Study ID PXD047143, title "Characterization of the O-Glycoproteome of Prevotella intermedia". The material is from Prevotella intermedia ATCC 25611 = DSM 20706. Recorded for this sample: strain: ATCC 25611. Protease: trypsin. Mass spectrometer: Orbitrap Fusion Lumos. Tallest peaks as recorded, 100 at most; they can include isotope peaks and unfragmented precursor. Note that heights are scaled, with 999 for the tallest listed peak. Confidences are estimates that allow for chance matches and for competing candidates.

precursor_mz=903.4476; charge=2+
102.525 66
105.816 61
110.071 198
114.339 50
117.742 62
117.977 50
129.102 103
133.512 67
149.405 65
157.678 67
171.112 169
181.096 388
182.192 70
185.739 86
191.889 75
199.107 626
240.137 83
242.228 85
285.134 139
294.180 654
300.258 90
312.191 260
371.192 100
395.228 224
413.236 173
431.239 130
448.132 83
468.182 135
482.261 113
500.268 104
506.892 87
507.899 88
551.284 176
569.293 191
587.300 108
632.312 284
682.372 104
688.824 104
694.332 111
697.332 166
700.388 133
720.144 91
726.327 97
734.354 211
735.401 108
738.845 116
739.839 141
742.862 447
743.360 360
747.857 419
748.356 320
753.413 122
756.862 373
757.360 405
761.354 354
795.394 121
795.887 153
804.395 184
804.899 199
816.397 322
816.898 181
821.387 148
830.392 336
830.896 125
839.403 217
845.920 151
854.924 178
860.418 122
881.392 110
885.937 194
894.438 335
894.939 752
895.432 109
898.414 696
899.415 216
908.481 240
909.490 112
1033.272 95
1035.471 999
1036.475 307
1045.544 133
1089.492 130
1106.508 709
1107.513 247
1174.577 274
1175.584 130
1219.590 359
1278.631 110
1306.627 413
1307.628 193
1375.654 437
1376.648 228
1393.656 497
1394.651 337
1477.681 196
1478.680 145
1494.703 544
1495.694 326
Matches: {"PTITSSLAHHESNHFK": "near certain"}
Chemical formula: C79H120N24O25
Monoisotopic mass: 1804.8856 Da
Precursor error: -2.8 ppm
Cleavages seen: 14 of 15
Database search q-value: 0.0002
Order taken from the database: S12-N13
Assigned peaks:
110.071 imm H
129.102 y1-H2O
171.112 a2
181.096 b2-H2O
199.107 b2
285.134 int. HF
294.180 y2
312.191 b3
395.228 b4-H2O
413.236 b4
431.239 y3
468.182 int. HESN
482.261 b5-H2O
500.268 b5
569.293 b6-H2O
587.300 b6
632.312 y5
682.372 b7-H2O
688.824 y12-NH3 2+
697.332 y12 2+
700.388 b7
738.845 y13-H2O 2+
747.857 y13 2+
748.356 y13 2+ M+1
753.413 b8-H2O
756.862 b14 2+
757.360 b14 2+ M+1
761.354 y6
795.394 y14-H2O 2+
795.887 y14-NH3 2+
804.395 y14 2+
804.899 y14 2+ M+1
821.387 b15-H2O 2+
830.392 b15 2+
830.896 b15 2+ M+1
845.920 y15-H2O 2+
854.924 y15 2+
881.392 y7-NH3
894.438 precursor-H2O 2+
894.939 precursor-NH3 2+
898.414 y7
899.415 y7 M+1
908.481 b9
909.490 b9 M+1
1035.471 y8
1036.475 y8 M+1
1045.544 b10
1089.492 y9-NH3
1106.508 y9
1107.513 y9 M+1
1174.577 b11
1175.584 b11 M+1
1219.590 y10
1306.627 y11
1307.628 y11 M+1
1375.654 b13
1376.648 b13 M+1
1393.656 y12
1394.651 y12 M+1
1477.681 y13-NH3
1478.680 y13-NH3 M+1
1494.703 y13
1495.694 y13 M+1